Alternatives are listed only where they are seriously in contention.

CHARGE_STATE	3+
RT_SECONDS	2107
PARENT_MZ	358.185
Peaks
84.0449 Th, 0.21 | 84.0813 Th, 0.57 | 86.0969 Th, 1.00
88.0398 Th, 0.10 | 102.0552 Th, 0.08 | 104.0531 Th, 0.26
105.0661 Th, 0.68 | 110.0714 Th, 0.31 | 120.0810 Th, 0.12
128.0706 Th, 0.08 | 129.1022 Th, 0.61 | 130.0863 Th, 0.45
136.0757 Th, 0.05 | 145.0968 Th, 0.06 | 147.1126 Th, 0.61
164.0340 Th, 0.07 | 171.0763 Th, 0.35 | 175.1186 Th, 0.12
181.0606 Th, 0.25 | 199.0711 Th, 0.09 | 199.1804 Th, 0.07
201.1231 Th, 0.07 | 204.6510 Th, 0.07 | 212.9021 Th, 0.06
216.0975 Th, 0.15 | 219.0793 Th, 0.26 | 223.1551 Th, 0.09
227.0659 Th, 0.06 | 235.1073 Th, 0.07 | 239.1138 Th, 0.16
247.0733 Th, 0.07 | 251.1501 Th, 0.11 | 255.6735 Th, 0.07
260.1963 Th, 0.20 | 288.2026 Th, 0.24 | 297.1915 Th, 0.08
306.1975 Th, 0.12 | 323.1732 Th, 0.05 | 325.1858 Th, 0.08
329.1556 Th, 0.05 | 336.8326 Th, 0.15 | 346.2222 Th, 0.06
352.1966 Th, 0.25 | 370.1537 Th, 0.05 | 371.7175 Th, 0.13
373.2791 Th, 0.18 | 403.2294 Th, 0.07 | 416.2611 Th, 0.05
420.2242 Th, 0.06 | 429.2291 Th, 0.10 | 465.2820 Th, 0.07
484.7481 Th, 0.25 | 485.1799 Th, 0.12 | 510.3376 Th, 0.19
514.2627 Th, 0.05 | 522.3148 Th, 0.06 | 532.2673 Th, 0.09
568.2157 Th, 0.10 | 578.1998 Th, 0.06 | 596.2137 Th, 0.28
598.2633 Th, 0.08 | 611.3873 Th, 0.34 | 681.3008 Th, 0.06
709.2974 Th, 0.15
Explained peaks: 147.1126 -> y_1 | 260.1963 -> y_2 | 373.2791 -> y_3 | 510.3376 -> y_4 | 255.6735 -> y_4 2+ | 611.3873 -> y_5 | 306.1975 -> y_5 2+ | 371.7175 -> y_6 2+ | 429.2291 -> y_7 2+ | 216.0975 -> b_2 | 129.1022 -> y_1-H2O | 130.0863 -> y_1-NH3 | 297.1915 -> y_5-H2O 2+ | 420.2242 -> y_7-H2O 2+ | 484.7481 -> y_8-NH3 2+ | 199.0711 -> b_2-NH3 | 219.0793 -> int(N[Deamidated]M-CO) | 223.1551 -> int(HI-CO) | 239.1138 -> int(TH) | 247.0733 -> int(N[Deamidated]M) | 251.1501 -> int(HI) | 352.1966 -> int(THI) | 370.1537 -> int(MTH) | 465.2820 -> int(THII) | 485.1799 -> int(N[Deamidated]MTH) | 84.0449 -> Imm-Q-NH3 | 84.0813 -> Imm-K-NH3 | 86.0969 -> Imm-L/I | 104.0531 -> Imm-M | 110.0714 -> Imm-H
Ranked matches:
  SQN[Deamidated]MTHIIK (confidence 99%)
Modified residues: deamidation on N3
Elemental formula: C45H77N13O15S
Theoretical neutral mass: 1071.5383 Da
Share of listed intensity explained: 64%
Species: Homo sapiens
Residues the ladder does not order: S1-Q2

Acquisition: The sample was prepared from Homo sapiens. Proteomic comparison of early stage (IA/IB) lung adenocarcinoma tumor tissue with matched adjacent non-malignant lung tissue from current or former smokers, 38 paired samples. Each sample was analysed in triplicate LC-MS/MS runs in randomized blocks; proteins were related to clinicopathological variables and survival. Conditions of this sample: material: lung tissue; clinical group: adjacent non-malignant lung tissue; method: nanoLC-MS/MS, Q Exactive Plus, data-dependent, label-free. Peptide fragmentation: HCD.